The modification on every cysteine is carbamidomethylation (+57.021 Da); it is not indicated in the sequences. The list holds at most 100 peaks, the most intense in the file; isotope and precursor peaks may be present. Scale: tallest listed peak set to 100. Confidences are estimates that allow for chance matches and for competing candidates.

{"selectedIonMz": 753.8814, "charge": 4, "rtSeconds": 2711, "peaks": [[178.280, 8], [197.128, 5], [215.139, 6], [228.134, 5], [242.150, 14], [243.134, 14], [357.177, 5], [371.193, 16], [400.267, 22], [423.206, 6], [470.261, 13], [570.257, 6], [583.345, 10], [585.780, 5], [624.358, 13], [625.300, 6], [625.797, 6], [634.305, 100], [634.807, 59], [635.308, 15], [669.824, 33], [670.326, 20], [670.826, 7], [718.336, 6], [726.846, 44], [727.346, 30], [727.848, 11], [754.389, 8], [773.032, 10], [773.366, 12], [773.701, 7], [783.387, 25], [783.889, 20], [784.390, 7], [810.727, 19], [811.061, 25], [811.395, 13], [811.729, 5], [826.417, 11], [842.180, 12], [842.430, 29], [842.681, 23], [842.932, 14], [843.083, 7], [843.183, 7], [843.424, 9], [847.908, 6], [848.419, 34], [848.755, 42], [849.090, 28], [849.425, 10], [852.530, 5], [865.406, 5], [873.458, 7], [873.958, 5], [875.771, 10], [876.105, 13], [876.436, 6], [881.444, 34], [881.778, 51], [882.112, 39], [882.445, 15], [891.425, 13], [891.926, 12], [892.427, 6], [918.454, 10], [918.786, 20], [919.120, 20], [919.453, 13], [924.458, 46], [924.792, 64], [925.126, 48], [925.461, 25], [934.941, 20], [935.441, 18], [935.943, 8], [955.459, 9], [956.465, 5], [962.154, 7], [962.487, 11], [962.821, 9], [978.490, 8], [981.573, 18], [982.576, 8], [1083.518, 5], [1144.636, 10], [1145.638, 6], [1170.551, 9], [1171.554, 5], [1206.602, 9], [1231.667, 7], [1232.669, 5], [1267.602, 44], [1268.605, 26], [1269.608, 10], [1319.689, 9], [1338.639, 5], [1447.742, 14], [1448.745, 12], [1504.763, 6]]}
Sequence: GAIEVLIREYSSELNAPSQESDSHPRK
Confidence in the match: confident
Modified residues: none
Elemental formula: C128H206N38O46
Calculated mass: 3011.4948 Da
Explained intensity: 84%
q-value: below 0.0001
Ions assigned: y11^2+ 634.31, y24^3+ iso1 924.79, y11^2+ iso1 634.81, y23^3+ iso1 881.78, y24^3+ iso2 925.13, y24^3+ 924.46, y13^2+ 726.85, y11 1267.60, y22^3+ iso1 848.76, y23^3+ iso2 882.11, y22^3+ 848.42, y23^3+ 881.44, y12^2+ 669.82, y13^2+ iso1 727.35, y22^3+ iso2 849.09, y11 iso1 1268.61, y24^3+ iso3 925.46, y21^3+ iso1 811.06, y14^2+ 783.39, y3 400.27, y17^2+ 934.94, y14^2+ iso1 783.89, y12^2+ iso1 670.33, y21^3+ 810.73, y17^2+ iso1 935.44, b9 981.57, b4 371.19, y11^2+ iso2 635.31, y23^3+ iso3 882.45, b3 242.15, b13 1447.74, IE internal 243.13, y21^3+ iso2 811.40, y5 624.36, y16^2+ 891.43, b5 470.26, y20^3+ iso1 773.37, b13 iso1 1448.75, y16^2+ iso1 891.93, y13^2+ iso2 727.85, y25^3+ iso1 962.49, y7 826.42, y20^3+ 773.03, b10 1144.64, y22^3+ iso3 849.43, y11 iso2 1269.61, b6 583.35, y8 955.46, y25^3+ iso2 962.82, y10 1170.55, y17^2+ iso2 935.94, b9 iso1 982.58, y14^2+ iso2 784.39, b11 1231.67, y12^2+ iso2 670.83, b16^2+ 873.46, y25^3+ 962.15, y20^3+ iso2 773.70, y11-18^2+ 625.30, y16^2+ iso2 892.43, y11-18^2+ iso1 625.80, b10 iso1 1145.64, y15^2+ 847.91, IE-28 internal 215.14, y11^3+ 423.21, y13-17^2+ 718.34, y9 1083.52, b11 iso1 1232.67, y8 iso1 956.47, y10^2+ 585.78, ELN internal 357.18, b16^2+ iso1 873.96, y21^3+ iso3 811.73, y10 iso1 1171.55, b8 852.53, y12 1338.64, LN internal 228.13

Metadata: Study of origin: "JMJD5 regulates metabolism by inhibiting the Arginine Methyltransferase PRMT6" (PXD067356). Species listed for the study: Homo sapiens and Mus musculus. Sample conditions: genotype: JMJD5 wild type. The protease here was trypsin. The fragmentation method was HCD, and the measurements were made on Orbitrap Fusion Lumos.